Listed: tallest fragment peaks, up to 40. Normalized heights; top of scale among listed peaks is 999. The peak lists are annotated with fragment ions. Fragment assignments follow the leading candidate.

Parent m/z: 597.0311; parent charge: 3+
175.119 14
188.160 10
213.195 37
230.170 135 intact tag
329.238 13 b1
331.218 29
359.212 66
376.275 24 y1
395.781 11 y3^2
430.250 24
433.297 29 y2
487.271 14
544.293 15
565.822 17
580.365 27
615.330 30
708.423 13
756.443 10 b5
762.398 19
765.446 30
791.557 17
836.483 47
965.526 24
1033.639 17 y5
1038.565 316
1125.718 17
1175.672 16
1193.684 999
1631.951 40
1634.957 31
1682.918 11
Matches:
1. [TMT6plex]-VQAIDQDK[TMT6plex]GK[TMT6plex] (confidence 0.90)
Modifications: a TMT 6/10/11-plex tag on the N-terminus, a TMT 6/10/11-plex tag on K8 and a TMT 6/10/11-plex tag on K10
Molecular formula: C70[13C]12H140N17[15N]3O23
Matched intensity: 11%
Backbone bonds with an ion: 5 of 9
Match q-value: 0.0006
Organism: Homo sapiens
Stretches of unproven order: Q2-D5, Q6-D7

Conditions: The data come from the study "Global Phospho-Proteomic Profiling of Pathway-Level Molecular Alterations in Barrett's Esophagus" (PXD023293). Material from Homo sapiens was analysed. Sample conditions: material: esophageal biopsy; multiplexed: Barrett's esophagus, paired adjacent normal and non-Barrett's control biopsies. Digestion of the proteins employed trypsin. These spectra were measured on Q Exactive HF-X. Peaks come from MaxQuant's processed lists, in which most multiply charged fragments are given as 1+.